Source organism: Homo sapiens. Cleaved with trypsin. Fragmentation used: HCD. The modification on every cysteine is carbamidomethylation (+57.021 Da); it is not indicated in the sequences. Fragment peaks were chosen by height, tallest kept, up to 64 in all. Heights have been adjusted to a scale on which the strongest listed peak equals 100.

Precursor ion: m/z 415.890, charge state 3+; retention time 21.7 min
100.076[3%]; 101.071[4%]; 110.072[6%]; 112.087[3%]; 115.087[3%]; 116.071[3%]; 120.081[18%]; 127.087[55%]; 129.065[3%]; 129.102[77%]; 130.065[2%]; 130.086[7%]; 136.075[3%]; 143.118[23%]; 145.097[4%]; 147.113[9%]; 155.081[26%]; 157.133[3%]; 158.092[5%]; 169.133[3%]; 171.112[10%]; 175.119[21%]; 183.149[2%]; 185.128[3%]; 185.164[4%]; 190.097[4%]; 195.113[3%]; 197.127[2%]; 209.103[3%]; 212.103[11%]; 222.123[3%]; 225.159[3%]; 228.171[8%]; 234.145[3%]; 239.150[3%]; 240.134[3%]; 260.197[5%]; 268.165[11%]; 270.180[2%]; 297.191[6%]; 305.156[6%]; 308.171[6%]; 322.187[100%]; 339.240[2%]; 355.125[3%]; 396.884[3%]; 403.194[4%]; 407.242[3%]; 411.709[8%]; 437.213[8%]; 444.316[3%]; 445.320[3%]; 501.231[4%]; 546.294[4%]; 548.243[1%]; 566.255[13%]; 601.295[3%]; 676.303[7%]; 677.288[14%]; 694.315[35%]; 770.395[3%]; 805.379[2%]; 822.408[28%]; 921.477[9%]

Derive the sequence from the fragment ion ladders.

The precursor at m/z 415.890 with charge 3+ has a neutral mass of 1244.648 Da.

y series, C-terminal residue first, counted from water plus a proton (19.018):
y1 175.119: +156.101 = R
y2 322.187: +147.068 = F
y3 437.213: +115.026 = D
y4 566.255: +129.042 = E
y5 694.315: +128.060 = Q
y6 822.408: +128.093 = K
y7 921.477: +99.069 = V
Delta mass, final y ion to intact peptide (MH+): 324.18 = a stretch of undetermined residues

b-ion ladder, read starting at the N-terminus, from a single proton (1.007):
b2 155.081: +154.074 = perhaps G + P (order unknown)
b3 212.103: +57.022 = G

Joining the ladders at b 212.103 and y 921.477: 113.08 = L/I

These steps get as far as {154.074}GLVKQEDFR, leaving the gaps open. Leu and Ile weigh the same, so both are written L.

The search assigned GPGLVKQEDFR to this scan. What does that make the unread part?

154.074 Da is GP, whose residues add up to 154.074.
The peptide's calculated mass is 1244.651 Da.

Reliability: 99%
Peak labels:
101.071 Imm-Q
112.087 Imm-R-NH3
120.081 Imm-F
127.087 a2
143.118 int(GL-CO)
155.081 b2
158.092 y1-NH3
171.112 int(GL)
175.119 y1
212.103 b3
228.171 int(VK)
268.165 b6-NH3++
270.180 int(GLV)
305.156 y2-NH3
322.187 y2
396.884 y10+++
403.194 y6-NH3++
411.709 y6++
437.213 y3
501.231 int(KQED)
546.294 y9++
548.243 y4-H2O
566.255 y4
676.303 y5-H2O
677.288 y5-NH3
694.315 y5
805.379 y6-NH3
822.408 y6
921.477 y7